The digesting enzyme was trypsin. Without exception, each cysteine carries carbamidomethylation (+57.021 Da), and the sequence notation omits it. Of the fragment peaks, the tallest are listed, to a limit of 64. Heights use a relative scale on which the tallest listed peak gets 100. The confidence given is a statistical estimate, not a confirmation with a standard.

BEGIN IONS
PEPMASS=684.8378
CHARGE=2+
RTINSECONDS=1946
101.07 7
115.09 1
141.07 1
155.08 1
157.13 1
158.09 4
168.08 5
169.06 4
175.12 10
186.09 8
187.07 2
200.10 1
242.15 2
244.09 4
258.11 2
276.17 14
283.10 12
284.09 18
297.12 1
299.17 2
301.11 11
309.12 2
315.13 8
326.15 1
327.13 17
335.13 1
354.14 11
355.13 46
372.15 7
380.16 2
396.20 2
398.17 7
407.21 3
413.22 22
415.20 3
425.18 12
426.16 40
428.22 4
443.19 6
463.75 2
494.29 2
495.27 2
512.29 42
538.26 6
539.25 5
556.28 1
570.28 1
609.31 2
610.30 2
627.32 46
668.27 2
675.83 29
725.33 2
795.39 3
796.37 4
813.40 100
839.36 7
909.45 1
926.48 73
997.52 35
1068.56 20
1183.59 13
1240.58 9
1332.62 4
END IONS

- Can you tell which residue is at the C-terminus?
  Arginine, symbol R.

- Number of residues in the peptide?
  The peptide is 12 residues long.

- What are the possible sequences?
  QGDAALWDVHTR
Estimated confidence: very high, 99%

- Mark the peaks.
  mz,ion
101.07,a1
158.09,a2
168.08,b2-H2O
169.06,b2-NH3
175.12,y1
186.09,b2
187.07,int DA
244.09,int GDA
258.11,int DAA
276.17,y2
283.10,b3-H2O
284.09,b3-NH3
301.11,b3
315.13,int GDAA
354.14,b4-H2O
355.13,b4-NH3
372.15,b4
396.20,y3-NH3
407.21,y6 2+
413.22,y3
415.20,a5
425.18,b5-H2O
426.16,b5-NH3
443.19,b5
463.75,y7 2+
495.27,y4-NH3
512.29,y4
538.26,b6-H2O
539.25,b6-NH3
556.28,b6
609.31,y5-H2O
610.30,y5-NH3
627.32,y5
675.83,p-H2O 2+
725.33,b7-NH3
795.39,y6-H2O
796.37,y6-NH3
813.40,y6
839.36,b8-H2O
909.45,y7-NH3
926.48,y7
997.52,y8
1068.56,y9
1183.59,y10

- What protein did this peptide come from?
  Rhamnogalacturonase A/B/Epimerase-like pectate lyase domain-containing protein (SMACR_09511, A0A8S8ZC93), residues 701 to 712.